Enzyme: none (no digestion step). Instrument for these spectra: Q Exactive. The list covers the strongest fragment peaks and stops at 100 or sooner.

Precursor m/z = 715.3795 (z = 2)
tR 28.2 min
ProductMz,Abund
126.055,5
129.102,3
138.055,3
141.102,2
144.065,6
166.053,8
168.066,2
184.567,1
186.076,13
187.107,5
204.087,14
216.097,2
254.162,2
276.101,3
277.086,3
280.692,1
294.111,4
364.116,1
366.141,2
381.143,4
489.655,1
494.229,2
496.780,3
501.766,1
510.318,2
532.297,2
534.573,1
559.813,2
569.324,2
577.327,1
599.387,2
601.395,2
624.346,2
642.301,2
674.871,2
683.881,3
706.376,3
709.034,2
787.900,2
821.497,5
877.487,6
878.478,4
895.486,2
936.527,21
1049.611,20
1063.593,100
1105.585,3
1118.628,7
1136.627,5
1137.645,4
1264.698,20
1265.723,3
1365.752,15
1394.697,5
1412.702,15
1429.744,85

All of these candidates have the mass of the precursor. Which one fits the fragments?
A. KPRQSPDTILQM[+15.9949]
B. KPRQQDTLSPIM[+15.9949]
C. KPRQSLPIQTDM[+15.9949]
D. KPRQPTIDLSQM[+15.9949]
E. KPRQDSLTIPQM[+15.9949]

D, KPRQPTIDLSQM[+15.9949]. b and y ion matches: 5 for A, 3 for B, 3 for C, 10 for D and 5 for E.

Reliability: 0.99
Peak annotations: y1 = 166.053, y2-H2O = 276.101, y2-NH3 = 277.086, y2 = 294.111, y3-NH3 = 364.116, y3 = 381.143, y4 = 494.229, b4 = 510.318, b10-H2O(2+) = 559.813, b11-NH3(2+) = 624.346, parent-H2O(2+) = 706.376, b7 = 821.497, b8 = 936.527, b9 = 1049.611, b10-H2O = 1118.628, b10 = 1136.627, b11 = 1264.698, parent = 1429.744